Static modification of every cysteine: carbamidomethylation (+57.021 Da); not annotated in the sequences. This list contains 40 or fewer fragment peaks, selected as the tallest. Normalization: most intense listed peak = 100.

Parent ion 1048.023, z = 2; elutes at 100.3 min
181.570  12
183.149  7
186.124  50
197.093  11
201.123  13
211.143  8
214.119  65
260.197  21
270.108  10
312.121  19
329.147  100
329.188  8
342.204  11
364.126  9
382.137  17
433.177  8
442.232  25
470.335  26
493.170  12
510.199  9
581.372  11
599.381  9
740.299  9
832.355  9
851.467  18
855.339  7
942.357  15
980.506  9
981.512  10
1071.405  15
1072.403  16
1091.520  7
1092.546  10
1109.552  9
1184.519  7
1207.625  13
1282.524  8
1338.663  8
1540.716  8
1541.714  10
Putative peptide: NVDLLSDMVQEHDEPILK (99%)
Modifications: none | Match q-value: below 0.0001 | Organism: Homo sapiens | Residues the ladder does not order: N1-V2, L5-D7, V9-Q10, H12-D13, P15-I16, L17-K18
Fragment annotation:
181.570  12 (?)
183.149  7 (internal-PI-CO)
186.124  50 (a(2))
197.093  11 (b(2)-NH3)
201.123  13 (internal-LS)
211.143  8 (internal-PI)
214.119  65 (b(2))
260.197  21 (y(2))
270.108  10 (?)
312.121  19 (b(3)-NH3)
329.147  100 (b(3))
329.188  8 (?)
342.204  11 (internal-DLL)
364.126  9 (internal-EHD-H2O)
382.137  17 (internal-EHD)
433.177  8 (internal-SDMV)
442.232  25 (b(4))
470.335  26 (y(4))
493.170  12 (?)
510.199  9 (internal-QEHD)
581.372  11 (y(5)-H2O)
599.381  9 (y(5))
740.299  9 (?)
832.355  9 (?)
851.467  18 (y(7))
855.339  7 (?)
942.357  15 (?)
980.506  9 (y(8))
981.512  10 (y(8) iso1)
1071.405  15 (?)
1072.403  16 (?)
1091.520  7 (?)
1092.546  10 (?)
1109.552  9 (?)
1184.519  7 (?)
1207.625  13 (y(10))
1282.524  8 (?)
1338.663  8 (y(11))
1540.716  8 (?)
1541.714  10 (?)

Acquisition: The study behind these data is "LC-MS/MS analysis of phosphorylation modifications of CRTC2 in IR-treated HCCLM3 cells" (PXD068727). The biological material was derived from Homo sapiens. Proteolytic enzyme: trypsin. Acquisition: HCD on Orbitrap Eclipse.